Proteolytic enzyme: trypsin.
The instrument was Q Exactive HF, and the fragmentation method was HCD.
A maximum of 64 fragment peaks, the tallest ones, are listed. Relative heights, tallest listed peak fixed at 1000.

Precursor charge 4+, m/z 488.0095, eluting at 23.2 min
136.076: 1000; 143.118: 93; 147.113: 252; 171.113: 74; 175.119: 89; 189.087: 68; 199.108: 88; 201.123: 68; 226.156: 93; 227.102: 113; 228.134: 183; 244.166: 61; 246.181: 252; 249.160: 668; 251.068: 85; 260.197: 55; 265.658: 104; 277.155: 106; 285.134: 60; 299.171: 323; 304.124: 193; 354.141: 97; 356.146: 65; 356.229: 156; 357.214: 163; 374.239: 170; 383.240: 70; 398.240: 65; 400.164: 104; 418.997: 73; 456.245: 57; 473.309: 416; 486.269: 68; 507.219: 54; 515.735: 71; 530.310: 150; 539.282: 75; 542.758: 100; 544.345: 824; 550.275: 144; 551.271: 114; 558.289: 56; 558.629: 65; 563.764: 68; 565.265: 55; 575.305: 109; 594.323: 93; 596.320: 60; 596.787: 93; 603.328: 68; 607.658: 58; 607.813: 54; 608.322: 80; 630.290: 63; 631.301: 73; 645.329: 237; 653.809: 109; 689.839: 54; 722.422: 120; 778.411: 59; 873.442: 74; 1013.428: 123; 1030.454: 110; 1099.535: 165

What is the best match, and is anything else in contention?
YISEHYKVGDNVAVQVK (firm, 99%)

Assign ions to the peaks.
[(136.076, "imm Y"), (544.345, "y5"), (249.160, "a2"), (473.309, "y4"), (299.171, "internal-AVQ"), (246.181, "y2"), (147.113, "y1"), (228.134, "internal-VQ"), (374.239, "y3"), (357.214, "y3-NH3"), (356.229, "y3-H2O"), (653.809, "b11++"), (277.155, "b2"), (354.141, "internal-SEH"), (596.787, "b10++"), (143.118, "internal-VA-CO"), (171.113, "internal-VA"), (201.123, "internal-IS"), (486.269, "y13+++"), (398.240, "internal-VAVQ"), (630.290, "b5"), (456.245, "y9-H2O++"), (558.289, "y15+++")]